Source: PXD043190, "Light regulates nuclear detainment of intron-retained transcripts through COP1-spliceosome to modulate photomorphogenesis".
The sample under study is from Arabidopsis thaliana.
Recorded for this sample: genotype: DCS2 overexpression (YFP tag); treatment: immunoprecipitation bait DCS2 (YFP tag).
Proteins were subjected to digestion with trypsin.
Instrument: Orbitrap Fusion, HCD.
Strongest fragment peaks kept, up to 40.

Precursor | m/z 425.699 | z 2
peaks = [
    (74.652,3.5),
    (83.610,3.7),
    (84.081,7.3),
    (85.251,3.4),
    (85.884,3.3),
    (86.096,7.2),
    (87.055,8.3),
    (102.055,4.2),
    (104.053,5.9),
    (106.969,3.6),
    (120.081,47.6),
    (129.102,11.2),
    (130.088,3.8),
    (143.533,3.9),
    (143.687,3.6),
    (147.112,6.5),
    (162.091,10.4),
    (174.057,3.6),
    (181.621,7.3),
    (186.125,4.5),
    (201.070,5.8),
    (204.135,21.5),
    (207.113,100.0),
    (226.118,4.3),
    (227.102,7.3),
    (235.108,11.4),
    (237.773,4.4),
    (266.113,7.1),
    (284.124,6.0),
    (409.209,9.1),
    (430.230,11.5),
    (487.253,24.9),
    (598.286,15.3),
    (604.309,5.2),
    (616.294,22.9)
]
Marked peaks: y1 = 147.11, y2 = 204.14, y4 = 430.23, y5 = 487.25, y6 = 616.29, b2 = 235.11, y1-18 = 129.10, y1-17 = 130.09, y2-18 = 186.13, y6-18 = 598.29, a2 = 207.11, internal PE = 227.10, internal EGP-18 = 266.11, internal EGP = 284.12, imm(K-17) = 84.08, imm(E) = 102.06, imm(F) = 120.08
Proposed sequence: SFEGPEGK
How sure: very high
Alternatives: n/a
Modifications: none
Calculated mass: 849.3868 Da
Intensity explained: 76%
Precursor neutral mass: 849.383 Da
Cleavage: one end was not made by the enzyme